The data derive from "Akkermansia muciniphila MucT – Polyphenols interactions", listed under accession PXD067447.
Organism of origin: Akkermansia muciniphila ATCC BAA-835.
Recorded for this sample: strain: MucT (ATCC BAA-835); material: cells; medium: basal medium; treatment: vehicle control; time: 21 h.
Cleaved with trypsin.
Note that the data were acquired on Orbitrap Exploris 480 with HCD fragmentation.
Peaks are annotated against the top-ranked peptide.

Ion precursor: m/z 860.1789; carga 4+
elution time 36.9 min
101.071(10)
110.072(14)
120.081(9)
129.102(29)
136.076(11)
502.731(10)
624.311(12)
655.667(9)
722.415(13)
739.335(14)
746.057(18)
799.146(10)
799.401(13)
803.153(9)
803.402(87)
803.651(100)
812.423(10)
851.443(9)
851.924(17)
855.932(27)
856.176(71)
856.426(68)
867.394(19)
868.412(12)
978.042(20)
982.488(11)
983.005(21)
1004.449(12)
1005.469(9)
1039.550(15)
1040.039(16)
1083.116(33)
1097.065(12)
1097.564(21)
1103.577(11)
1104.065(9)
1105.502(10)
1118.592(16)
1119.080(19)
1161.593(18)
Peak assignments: 867.394 (y8+) | 1161.593 (b9-H2O+) | 110.072 (H immonium) | 739.335 (y7+) | 624.311 (y6+) | 1004.449 (y9+) | 982.488 (b17++) | 136.076 (Y immonium) | 502.731 (y9++) | 101.071 (Q immonium) | 1105.502 (y10+) | 120.081 (F immonium)
Matches:
  IDSRERYMKGLAQLCAQIQQTHQDASGSFR, probability 60%
Measured neutral mass: 3436.686 Da